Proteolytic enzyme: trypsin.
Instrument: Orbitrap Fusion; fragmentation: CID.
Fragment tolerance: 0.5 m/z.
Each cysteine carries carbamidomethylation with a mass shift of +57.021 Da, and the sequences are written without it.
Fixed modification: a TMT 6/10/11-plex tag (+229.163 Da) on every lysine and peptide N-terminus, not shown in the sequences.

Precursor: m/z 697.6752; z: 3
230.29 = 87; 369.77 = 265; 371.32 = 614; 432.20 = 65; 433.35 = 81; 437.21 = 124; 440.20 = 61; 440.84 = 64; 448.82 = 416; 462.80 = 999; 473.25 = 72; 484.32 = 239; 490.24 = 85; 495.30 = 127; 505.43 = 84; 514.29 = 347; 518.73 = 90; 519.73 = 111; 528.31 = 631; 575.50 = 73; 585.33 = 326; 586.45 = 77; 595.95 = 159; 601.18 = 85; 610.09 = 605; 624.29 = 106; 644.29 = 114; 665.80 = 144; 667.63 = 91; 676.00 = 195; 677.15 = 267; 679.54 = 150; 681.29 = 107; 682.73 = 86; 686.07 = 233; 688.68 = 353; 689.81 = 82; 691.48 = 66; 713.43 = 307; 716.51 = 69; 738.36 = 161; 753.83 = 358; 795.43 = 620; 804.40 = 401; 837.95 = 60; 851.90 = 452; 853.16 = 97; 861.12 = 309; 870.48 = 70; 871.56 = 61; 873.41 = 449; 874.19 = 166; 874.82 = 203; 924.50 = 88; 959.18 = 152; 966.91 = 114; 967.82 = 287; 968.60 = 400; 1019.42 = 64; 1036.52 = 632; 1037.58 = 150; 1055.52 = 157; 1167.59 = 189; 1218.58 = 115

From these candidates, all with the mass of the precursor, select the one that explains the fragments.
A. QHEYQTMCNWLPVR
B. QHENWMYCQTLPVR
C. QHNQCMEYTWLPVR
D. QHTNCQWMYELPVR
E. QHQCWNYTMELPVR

It's B: QHENWMYCQTLPVR. Match counts for b and y ions: 7 for A, 25 for B, 8 for C, 9 for D and 6 for E.

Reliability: 0.99
Fragment assignments:
b4++	369.77
y3+	371.32
y7++	437.21
b5++	462.80
y4+	484.32
b2+	495.30
y8++	518.73
b6++	528.31
y9-H2O++	575.50
y5+	585.33
y5+ iso1	586.45
b7++	610.09
b3+	624.29
y10++	677.15
b8-NH3++ or b8-H2O++	681.29
y6+	713.43
b4+	738.36
b9++	753.83
b10-H2O++	795.43
b10++	804.40
b11-H2O++	851.90
b11++	861.12
y7+	873.41
b5+	924.50
b13++	959.18
y8-NH3+	1019.42
y8+	1036.52
y8+ iso1	1037.58
b6+	1055.52
y9+	1167.59
b7+	1218.58